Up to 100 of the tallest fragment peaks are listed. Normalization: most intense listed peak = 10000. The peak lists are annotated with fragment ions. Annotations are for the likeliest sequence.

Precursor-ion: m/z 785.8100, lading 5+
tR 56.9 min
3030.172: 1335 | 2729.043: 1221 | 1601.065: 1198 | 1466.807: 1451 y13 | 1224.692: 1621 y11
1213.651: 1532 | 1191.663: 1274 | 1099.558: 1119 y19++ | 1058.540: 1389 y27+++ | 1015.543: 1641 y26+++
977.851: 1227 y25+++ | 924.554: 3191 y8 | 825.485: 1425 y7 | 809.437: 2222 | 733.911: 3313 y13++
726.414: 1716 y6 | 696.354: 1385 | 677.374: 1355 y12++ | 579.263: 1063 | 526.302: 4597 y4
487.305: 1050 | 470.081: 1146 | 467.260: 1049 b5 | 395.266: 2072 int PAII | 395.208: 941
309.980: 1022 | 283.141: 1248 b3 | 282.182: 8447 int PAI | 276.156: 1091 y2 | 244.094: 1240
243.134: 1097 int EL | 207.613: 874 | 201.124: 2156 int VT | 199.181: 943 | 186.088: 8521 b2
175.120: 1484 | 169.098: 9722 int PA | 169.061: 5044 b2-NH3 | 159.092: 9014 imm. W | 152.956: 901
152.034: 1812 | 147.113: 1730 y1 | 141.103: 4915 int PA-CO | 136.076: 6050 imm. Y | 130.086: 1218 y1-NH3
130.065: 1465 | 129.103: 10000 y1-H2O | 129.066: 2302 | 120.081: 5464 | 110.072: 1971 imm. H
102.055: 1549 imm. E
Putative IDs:
  GQPAIIDGELYN[+0.9840]EVKVEESSWLIEDGKVVTVHLEK, tentative, 50%
  GQPAIIDGELYNEVKVEESSWLIEDGKVVTVHLEK isolated at M+1, tentative, 40%
Source protein: Nuclear migration protein nudC (NUDC, Q9Y266); Species: Homo sapiens

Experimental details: Taxon: Homo sapiens. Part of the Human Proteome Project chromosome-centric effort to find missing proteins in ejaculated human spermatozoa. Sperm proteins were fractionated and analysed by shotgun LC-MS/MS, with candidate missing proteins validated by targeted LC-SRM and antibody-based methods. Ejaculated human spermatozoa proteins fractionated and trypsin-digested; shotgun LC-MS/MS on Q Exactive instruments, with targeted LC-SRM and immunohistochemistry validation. Sample details: material: ejaculated spermatozoa. enzyme=trypsin. Spectra were acquired by HCD fragmentation.